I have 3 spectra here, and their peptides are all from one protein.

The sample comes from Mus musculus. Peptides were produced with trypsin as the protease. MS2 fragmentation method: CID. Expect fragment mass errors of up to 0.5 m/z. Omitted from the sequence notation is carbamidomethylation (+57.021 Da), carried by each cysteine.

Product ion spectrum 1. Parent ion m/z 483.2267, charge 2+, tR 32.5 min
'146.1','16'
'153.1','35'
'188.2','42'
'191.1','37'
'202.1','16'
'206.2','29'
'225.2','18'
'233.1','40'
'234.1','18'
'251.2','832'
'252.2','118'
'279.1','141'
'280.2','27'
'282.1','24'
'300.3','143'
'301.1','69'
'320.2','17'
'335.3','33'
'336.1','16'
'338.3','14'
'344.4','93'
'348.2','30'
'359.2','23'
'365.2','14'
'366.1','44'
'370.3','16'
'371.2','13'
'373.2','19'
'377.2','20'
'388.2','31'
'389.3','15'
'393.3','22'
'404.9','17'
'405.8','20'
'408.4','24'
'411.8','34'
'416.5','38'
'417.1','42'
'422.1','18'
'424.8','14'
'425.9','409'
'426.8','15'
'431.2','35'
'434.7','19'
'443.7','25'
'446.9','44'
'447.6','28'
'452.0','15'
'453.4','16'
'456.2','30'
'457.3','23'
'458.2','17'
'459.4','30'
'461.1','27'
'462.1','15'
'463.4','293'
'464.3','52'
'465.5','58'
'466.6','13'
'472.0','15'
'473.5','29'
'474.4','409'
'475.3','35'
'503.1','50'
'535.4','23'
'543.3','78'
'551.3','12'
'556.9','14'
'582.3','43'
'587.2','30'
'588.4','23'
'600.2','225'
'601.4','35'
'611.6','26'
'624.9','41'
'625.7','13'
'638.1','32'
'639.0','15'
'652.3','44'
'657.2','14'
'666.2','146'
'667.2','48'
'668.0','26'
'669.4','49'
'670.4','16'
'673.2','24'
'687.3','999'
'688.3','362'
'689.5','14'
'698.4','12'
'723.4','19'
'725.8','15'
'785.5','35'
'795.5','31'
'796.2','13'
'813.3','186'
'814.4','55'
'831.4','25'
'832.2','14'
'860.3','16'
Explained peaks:
| m/z | ion |
|---|---|
| 153.1 | y1 +K[+6.0201] |
| 300.3 | y2 +F |
| 463.4 | y3 +Y |
| 600.2 | y4 +H |
| 687.3 | y5 +S |
| 344.4 | y5++ |
| 425.9 | y6++ +Y |
| 279.1 | b2 +DY |
| 366.1 | b3 +S |
| 666.2 | b5 +HY |
| 813.3 | b6 +F |
| 582.3 | y4-H2O |
| 669.4 | y5-H2O |
| 348.2 | b3-H2O |
| 251.2 | a2 |
| 474.4 | precursor-H2O++ |
| 464.3 | y3 isotope |
| 601.4 | y4 isotope |
| 667.2 | b5 isotope |
| 688.3 | y5 isotope |
| 814.4 | b6 isotope |
What it could be: {"DYSHYFK[+6.0201]": 0.99}

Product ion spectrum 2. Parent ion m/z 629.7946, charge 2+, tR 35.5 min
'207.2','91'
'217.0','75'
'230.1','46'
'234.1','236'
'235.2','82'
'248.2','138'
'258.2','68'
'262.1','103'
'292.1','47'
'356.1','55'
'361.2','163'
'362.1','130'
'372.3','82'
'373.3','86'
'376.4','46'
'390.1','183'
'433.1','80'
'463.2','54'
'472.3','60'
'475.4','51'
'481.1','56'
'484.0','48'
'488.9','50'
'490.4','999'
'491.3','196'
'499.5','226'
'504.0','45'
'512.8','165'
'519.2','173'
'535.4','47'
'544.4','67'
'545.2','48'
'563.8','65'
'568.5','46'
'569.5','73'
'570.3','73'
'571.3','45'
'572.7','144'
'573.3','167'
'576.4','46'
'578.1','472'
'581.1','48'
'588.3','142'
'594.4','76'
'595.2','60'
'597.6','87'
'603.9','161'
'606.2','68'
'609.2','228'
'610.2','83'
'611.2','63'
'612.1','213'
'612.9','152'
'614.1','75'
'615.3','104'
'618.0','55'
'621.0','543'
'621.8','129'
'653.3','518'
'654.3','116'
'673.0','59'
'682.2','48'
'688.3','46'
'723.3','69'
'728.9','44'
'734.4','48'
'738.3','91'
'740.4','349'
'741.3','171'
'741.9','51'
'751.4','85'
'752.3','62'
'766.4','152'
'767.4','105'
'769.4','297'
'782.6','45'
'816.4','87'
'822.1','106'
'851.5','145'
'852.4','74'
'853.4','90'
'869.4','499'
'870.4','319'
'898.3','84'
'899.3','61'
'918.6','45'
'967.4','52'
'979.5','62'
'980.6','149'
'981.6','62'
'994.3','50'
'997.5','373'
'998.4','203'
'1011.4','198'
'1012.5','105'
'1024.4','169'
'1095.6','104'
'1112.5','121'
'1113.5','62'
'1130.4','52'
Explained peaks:
| m/z | ion |
|---|---|
| 262.1 | y2 +SR |
| 376.4 | y4 +GG |
| 433.1 | y5 +G |
| 490.4 | y6 +G |
| 653.3 | y7 +Y |
| 766.4 | y8 +L |
| 853.4 | y9 +S |
| 967.4 | y11 +GG |
| 1024.4 | y12 +G |
| 512.8 | y12++ |
| 292.1 | b3 +SFG |
| 769.4 | b8 |
| 997.5 | b12 |
| 472.3 | y6-H2O |
| 217.0 | b2-H2O |
| 588.3 | b7-H2O |
| 751.4 | b8-H2O |
| 979.5 | b12-H2O |
| 207.2 | a2 |
| 621.0 | precursor-H2O++ |
| 491.3 | y6 isotope |
| 654.3 | y7 isotope |
| 998.4 | b12 isotope |
What it could be: {"SFGGGSLYGGGGSR": 0.99}

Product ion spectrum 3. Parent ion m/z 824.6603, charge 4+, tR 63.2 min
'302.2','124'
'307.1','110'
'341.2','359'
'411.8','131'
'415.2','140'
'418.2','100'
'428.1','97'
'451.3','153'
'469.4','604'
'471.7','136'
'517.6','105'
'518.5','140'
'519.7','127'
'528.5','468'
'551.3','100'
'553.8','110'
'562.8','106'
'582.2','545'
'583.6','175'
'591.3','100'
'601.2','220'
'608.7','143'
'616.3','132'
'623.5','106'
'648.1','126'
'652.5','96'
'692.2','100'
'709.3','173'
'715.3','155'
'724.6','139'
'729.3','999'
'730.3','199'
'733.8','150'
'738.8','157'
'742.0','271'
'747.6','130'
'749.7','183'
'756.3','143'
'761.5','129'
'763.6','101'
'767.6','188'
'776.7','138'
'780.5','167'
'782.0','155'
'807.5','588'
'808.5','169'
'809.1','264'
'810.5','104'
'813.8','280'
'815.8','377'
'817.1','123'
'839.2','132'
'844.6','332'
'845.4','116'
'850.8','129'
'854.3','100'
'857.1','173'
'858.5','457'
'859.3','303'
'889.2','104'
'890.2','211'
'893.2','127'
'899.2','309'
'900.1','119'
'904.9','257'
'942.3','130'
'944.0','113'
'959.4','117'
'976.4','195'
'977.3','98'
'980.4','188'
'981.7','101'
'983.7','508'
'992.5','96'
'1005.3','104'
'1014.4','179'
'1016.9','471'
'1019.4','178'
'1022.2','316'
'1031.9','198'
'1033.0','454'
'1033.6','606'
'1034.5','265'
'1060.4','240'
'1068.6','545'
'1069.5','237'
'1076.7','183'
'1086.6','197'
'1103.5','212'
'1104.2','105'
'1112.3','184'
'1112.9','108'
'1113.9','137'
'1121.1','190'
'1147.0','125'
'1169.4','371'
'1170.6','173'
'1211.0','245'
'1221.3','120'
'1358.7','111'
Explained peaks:
| m/z | ion |
|---|---|
| 341.2 | y3 +TSK[+6.0201] |
| 469.4 | y4 +Q |
| 582.2 | y5 +I |
| 729.3 | y6 +M[+15.9949] |
| 858.5 | y7 +E |
| 959.4 | y8 +T |
| 899.2 | y23+++ |
| 415.2 | b4 |
| 601.2 | b5 +W |
| 983.7 | b16++ |
| 1033.0 | b17++ +V |
| 1068.6 | b18++ +A |
| 1112.3 | b19++ +S |
| 1169.4 | b20++ +N |
| 451.3 | y4-H2O |
| 730.3 | y6 isotope |
| 859.3 | y7 isotope |
What it could be: {"DVEAWFFSK[+6.0201]TEELNK[+6.0201]EVASNTEM[+15.9949]IQTSK[+6.0201]": 0.99}

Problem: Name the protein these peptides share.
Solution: Keratin, type I cytoskeletal 15 (Krt15, Q61414).

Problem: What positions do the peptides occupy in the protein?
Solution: SFGGGSLYGGGGSR (28-41), DYSHYFK (145-151), DVEAWFFSKTEELNKEVASNTEMIQTSK (285-312).

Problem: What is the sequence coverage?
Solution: Together they cover 49 out of 452 residues (11%).